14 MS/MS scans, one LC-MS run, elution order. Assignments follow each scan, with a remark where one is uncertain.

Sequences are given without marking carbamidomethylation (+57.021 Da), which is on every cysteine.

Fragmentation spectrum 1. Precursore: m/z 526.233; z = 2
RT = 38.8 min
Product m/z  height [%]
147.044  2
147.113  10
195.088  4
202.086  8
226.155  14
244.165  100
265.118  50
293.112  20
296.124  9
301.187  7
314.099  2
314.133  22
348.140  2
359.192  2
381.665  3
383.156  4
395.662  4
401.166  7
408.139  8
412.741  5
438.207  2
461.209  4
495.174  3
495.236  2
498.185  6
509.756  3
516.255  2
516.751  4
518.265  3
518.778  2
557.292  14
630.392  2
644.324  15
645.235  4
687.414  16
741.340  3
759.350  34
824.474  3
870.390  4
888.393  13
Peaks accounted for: y1 (147.113), y2 (244.165), y3 (359.192), y5 (557.292), y6 (644.324), y7 (759.350), y8 (888.393), b2 (293.112), b3 (408.139), b4 (495.174), y2-18 (226.155), y7-18 (741.340), y8-18 (870.390), a2 (265.118), internal PTD-18 (296.124), internal PTD (314.133), internal DSPT (401.166)
First choice: YEDSPTDPK [0.99]
PTMs: none
Matched intensity: 78%
Bonds covered: 7 of 8

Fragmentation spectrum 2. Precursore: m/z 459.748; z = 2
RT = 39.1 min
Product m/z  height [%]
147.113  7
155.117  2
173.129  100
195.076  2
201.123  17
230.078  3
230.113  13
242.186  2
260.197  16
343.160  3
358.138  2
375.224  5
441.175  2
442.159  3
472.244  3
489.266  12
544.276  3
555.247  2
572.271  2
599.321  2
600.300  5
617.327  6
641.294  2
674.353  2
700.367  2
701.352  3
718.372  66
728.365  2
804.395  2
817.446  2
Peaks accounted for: y1 (147.113), y2 (260.197), y3 (375.224), y4 (489.266), y5 (617.327), y6 (718.372), y7 (817.446), b2 (201.123), b5 (544.276), y2-18 (242.186), y4-17 (472.244), y5-17 (600.300), y6-18 (700.367), y6-17 (701.352), b6-18 (641.294), a2 (173.129), internal ND (230.078), internal TQ (230.113), internal NDL (343.160), internal QND (358.138)
First choice: TVTQNDLK [0.99]
PTMs: none
Matched intensity: 93%
Bonds covered: 7 of 7
Taxon: Bdellovibrio bacteriovorus

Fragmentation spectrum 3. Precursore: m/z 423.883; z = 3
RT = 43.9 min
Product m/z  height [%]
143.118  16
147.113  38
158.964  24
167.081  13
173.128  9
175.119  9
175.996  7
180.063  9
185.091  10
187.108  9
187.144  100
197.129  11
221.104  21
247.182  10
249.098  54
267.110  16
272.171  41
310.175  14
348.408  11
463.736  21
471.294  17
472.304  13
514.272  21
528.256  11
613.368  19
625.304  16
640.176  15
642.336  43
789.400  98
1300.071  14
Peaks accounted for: y1 (175.119), y2 (272.171), y4 (514.272), y5 (642.336), y6 (789.400), y7(2+) (463.736), y8(2+) (528.256), y5-17 (625.304), b2-18 (197.129), a2 (187.144), internal EH-18 (249.098), internal EH (267.110)
First choice: TLEHFQQNPR [0.99]
PTMs: none
Matched intensity: 62%
Bonds covered: 7 of 9
Taxon: Bdellovibrio bacteriovorus

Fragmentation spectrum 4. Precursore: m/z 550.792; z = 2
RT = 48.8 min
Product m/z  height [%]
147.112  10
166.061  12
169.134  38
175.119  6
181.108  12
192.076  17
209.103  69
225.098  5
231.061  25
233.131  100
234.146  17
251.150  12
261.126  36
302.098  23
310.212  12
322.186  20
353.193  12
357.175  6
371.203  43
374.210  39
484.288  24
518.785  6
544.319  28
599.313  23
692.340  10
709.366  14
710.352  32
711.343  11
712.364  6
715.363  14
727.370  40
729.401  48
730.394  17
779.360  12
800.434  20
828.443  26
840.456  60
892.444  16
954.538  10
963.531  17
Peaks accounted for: y1 (147.112), y2 (234.146), y3 (371.203), y4 (484.288), y5 (599.313), y6 (727.370), y7 (840.456), b2 (261.126), b3 (374.210), y3-18 (353.193), y6-18 (709.366), y6-17 (710.352), b3-64 (310.212), b6-18 (712.364), a2 (233.131), internal HS (225.098), internal IH (251.150), internal IQD (357.175)
First choice: M(ox)LIQDIHSK [0.99]
PTMs: oxidation on M1
Matched intensity: 52%
Bonds covered: 7 of 8
Taxon: Bdellovibrio bacteriovorus
Likely also present: DDAAGQAIANR (2+, m/z 551.27): y1 (175.119), b2 (231.061), b3 (302.098), y5 (544.319), y7 (729.401), y8 (800.434)

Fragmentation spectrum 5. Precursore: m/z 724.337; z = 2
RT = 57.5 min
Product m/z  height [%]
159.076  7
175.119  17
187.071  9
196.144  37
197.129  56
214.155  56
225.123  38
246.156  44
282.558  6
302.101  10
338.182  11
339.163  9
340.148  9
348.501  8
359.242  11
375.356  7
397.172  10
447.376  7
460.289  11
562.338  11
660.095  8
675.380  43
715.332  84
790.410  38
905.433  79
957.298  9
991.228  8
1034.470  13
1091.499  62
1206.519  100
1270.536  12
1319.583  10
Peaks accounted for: y1 (175.119), y2 (246.156), y3 (359.242), y4 (460.289), y6 (675.380), y7 (790.410), y8 (905.433), y9 (1034.470), y10 (1091.499), y11 (1206.519), b2-17 (225.123), b3-18 (339.163), b3-17 (340.148), b4-17 (397.172), a2 (214.155), precursor-18(2+) (715.332), internal GE-28 (159.076), internal GE (187.071)
First choice: QLDGEDDNTTIAR [0.99]
PTMs: none
Matched intensity: 76%
Bonds covered: 10 of 12
Taxon: Bdellovibrio bacteriovorus

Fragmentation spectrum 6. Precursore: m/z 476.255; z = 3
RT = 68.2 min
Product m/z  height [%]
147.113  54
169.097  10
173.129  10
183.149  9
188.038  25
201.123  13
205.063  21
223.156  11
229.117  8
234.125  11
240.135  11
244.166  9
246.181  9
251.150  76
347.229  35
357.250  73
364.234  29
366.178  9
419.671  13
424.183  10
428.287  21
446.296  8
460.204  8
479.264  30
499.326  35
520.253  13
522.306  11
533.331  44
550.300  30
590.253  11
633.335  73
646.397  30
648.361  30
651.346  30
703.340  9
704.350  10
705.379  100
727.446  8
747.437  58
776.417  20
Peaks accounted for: y1 (147.113), y2 (246.181), y3 (347.229), y4 (446.296), y5 (533.331), y6 (648.361), y7 (705.379), y8 (776.417), b2 (251.150), b3 (364.234), b4 (479.264), b4(2+) (240.135), b5 (550.300), b6 (651.346), y4-18 (428.287), b6-18 (633.335), a2 (223.156), a5 (522.306), internal VT-28 (173.129), internal VT (201.123), internal LD (229.117), internal HLD (366.178)
First choice: LHLDATAGDSVTVK [0.99]
PTMs: none
Matched intensity: 65%
Bonds covered: 12 of 13
Taxon: Bdellovibrio bacteriovorus

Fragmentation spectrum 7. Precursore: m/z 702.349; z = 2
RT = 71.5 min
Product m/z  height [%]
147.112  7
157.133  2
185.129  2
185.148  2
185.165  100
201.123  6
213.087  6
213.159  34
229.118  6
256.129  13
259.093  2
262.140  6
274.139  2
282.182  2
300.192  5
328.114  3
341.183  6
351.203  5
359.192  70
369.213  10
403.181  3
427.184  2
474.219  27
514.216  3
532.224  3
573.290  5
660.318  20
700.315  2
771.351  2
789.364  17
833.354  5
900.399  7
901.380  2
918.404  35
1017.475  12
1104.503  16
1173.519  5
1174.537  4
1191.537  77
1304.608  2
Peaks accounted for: y1 (147.112), y2 (262.140), y3 (359.192), y4 (474.219), y5 (573.290), y6 (660.318), y7 (789.364), y8 (918.404), y9 (1017.475), y10 (1104.503), y11 (1191.537), y12 (1304.608), b2 (213.159), b3 (300.192), y3-18 (341.183), y7-18 (771.351), y8-18 (900.399), y8-17 (901.380), y11-18 (1173.519), b3-18 (282.182), b4-18 (369.213), a2 (185.165), internal IS (201.123), internal DP (213.087), internal VE (229.118), internal SSV-18 (256.129), internal EE (259.093), internal SSV (274.139), internal DPD (328.114), internal SSVE (403.181), internal VDPD (427.184)
First choice: VISSVEESVDPDK [0.99]
PTMs: none
Matched intensity: 95%
Bonds covered: 12 of 12

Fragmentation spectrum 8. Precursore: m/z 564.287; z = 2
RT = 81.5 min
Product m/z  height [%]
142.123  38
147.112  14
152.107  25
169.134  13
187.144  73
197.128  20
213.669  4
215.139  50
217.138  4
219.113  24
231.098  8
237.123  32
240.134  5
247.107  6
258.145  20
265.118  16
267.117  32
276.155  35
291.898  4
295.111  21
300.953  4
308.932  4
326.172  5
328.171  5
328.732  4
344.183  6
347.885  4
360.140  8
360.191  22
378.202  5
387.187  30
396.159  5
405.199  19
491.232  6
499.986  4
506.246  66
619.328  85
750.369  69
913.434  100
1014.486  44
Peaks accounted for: y1 (147.112), y2 (276.155), y3 (405.199), y4 (506.246), y5 (619.328), y6 (750.369), y7 (913.434), y8 (1014.486), b2 (215.139), b3 (378.202), y2-18 (258.145), y3-18 (387.187), b2-18 (197.128), b3-18 (360.191), b4-18 (491.232), a2 (187.144), internal TE (231.098), internal TY-28 (237.123), internal TY-18 (247.107), internal TY (265.118), internal YM-28 (267.117), internal YM (295.111), internal LTE-18 (326.172), internal LTE (344.183), internal TEE (360.140), internal TYM (396.159)
First choice: LTYMLTEEK [0.70] or LTYMITEEK [0.25]
I/L variants: identical fragment masses.

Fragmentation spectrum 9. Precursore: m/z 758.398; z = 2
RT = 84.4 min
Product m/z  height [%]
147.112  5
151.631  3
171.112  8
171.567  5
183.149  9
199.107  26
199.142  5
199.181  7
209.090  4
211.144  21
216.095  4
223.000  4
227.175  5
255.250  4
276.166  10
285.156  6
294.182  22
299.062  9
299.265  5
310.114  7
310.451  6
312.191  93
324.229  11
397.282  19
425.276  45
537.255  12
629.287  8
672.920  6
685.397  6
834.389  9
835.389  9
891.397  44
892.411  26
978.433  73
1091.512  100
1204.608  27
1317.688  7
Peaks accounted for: y1 (147.112), y5 (537.255), y8 (834.389), y9 (891.397), y10 (978.433), y11 (1091.512), y12 (1204.608), y13 (1317.688), b2 (199.107), b3 (312.191), b4 (425.276), b3-18 (294.182), a2 (171.112), a4 (397.282), internal PL-28 (183.149), internal LI-28 (199.181), internal PL (211.144), internal LI (227.175), internal PLI (324.229), y8 13C (835.389)
First choice: TPLIISGPAESSTDK [0.99]
PTMs: none
Matched intensity: 82%
Bonds covered: 8 of 14
Taxon: Bdellovibrio bacteriovorus

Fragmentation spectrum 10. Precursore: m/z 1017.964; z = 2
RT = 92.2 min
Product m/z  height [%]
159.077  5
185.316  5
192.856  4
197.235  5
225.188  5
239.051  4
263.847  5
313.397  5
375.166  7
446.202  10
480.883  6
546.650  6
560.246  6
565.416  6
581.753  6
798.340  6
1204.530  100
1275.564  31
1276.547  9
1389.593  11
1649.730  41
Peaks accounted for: y11 (1204.530), y12 (1275.564), y13 (1389.593), y15 (1649.730), b2 (159.077), internal NPY (375.166), internal PYNA (446.202)
First choice: SALNPYNAPEIEGCASEGR [0.90]
PTMs: only the fixed ones
Matched intensity: 73%
Bonds covered: 5 of 18
Taxon: Bdellovibrio bacteriovorus

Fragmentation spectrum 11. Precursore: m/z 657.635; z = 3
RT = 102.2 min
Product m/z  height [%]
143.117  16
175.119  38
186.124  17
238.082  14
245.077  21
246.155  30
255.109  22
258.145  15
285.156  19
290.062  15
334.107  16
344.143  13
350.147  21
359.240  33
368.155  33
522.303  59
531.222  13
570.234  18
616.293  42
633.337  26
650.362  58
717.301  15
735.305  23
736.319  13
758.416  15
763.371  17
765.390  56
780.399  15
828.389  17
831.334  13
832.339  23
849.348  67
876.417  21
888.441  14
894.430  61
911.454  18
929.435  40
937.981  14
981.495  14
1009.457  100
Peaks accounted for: y1 (175.119), y2 (246.155), y3 (359.240), y4 (522.303), y5 (650.362), y6 (765.390), y7 (894.430), y8 (1009.457), b3 (368.155), b4 (531.222), b6 (735.305), b7 (849.348), y5-17 (633.337), y7-18 (876.417), b3-18 (350.147), b5-18 (570.234), b6-18 (717.301), b7-18 (831.334), internal DE (245.077)
First choice: ETHYGFNIDEDQYLAR [0.99]
PTMs: none
Matched intensity: 64%
Bonds covered: 12 of 15
Taxon: Bdellovibrio bacteriovorus

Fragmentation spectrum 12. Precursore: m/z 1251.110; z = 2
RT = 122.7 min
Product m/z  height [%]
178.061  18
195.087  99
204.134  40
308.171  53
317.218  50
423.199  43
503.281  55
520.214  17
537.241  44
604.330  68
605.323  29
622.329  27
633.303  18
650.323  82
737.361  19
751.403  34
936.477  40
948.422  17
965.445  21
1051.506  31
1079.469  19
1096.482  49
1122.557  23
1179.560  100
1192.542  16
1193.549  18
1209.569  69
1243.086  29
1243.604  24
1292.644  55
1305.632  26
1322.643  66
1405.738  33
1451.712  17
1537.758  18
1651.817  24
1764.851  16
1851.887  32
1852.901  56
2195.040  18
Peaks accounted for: y2 (204.134), y3 (317.218), y5 (503.281), y6 (604.330), y7 (751.403), y9 (936.477), y10 (1051.506), y12 (1179.560), y13 (1292.644), y14 (1405.738), y17 (1764.851), y18 (1851.887), b2 (195.087), b3 (308.171), b4 (423.199), b5 (537.241), b6 (650.323), b7 (737.361), b9 (965.445), b10 (1096.482), b11 (1209.569), b12 (1322.643), b5-17 (520.214), b6-17 (633.303), b9-17 (948.422), b11-17 (1192.542), b12-17 (1305.632), a6 (622.329), b11-17 13C (1193.549), y18 13C (1852.901)
First choice: GHLDNISNNMLLGADNAFTGEIGK [0.99]
PTMs: none
Matched intensity: 85%
Bonds covered: 17 of 23

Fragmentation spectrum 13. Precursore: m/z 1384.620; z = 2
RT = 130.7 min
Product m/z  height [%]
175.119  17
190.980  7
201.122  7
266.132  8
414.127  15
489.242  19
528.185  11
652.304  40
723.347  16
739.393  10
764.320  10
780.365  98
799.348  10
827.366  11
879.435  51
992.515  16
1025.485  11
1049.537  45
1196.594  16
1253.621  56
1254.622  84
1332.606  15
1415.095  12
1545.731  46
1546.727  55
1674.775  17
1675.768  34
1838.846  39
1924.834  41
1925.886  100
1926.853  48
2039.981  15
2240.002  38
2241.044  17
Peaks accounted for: y1 (175.119), y5 (489.242), y6 (652.304), y7 (723.347), y8 (780.365), y9 (879.435), y10 (992.515), y11 (1049.537), y12 (1196.594), y13 (1253.621), y15 (1545.731), y16 (1674.775), y27-17(2+) (1332.606), b5-17 (414.127), internal SI (201.122), y13 13C (1254.622), y15 13C (1546.727), y16 13C (1675.768)
First choice: SNGDGVGGSISYEYEGFGIVGAYGAADR [0.90]
PTMs: none
Matched intensity: 63%
Bonds covered: 12 of 27
Taxon: Escherichia coli

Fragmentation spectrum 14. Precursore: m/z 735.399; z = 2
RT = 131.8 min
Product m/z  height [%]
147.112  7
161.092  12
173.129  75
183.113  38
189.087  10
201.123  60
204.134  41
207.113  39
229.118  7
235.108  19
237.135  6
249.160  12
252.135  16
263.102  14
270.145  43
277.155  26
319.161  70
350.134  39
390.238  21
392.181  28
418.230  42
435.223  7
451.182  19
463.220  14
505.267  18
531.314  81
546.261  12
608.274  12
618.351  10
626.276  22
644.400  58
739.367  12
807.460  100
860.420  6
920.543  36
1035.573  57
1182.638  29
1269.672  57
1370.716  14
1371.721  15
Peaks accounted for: y1 (147.112), y2 (204.134), y3 (319.161), y4 (418.230), y5 (531.314), y6 (644.400), y7 (807.460), y8 (920.543), y9 (1035.573), y10 (1182.638), y11 (1269.672), y12 (1370.716), b2 (201.123), b4 (435.223), b2-18 (183.113), b3-18 (270.145), a2 (173.129), internal TS-28 (161.092), internal TS (189.087), internal SF-28 (207.113), internal DI (229.118), internal SF (235.108), internal IY-28 (249.160), internal FD (263.102), internal IY (277.155), internal SFD (350.134), internal IYI (390.238), internal DIY (392.181), internal TSFD (451.182), internal SFDI (463.220), internal DIYI (505.267), y12 13C (1371.721)
First choice: VTSFDIYILVDGK [0.99]
PTMs: none
Matched intensity: 92%
Bonds covered: 12 of 12
Taxon: Bdellovibrio bacteriovorus

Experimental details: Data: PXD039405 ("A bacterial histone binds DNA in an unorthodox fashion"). Conditions of this sample: organism: Bdellovibrio bacteriovorus; material: cells; extract: whole cell extract; method: Q Exactive, HCD, 120 min gradient. Proteins were cut into peptides with trypsin. The data were collected using HCD fragmentation.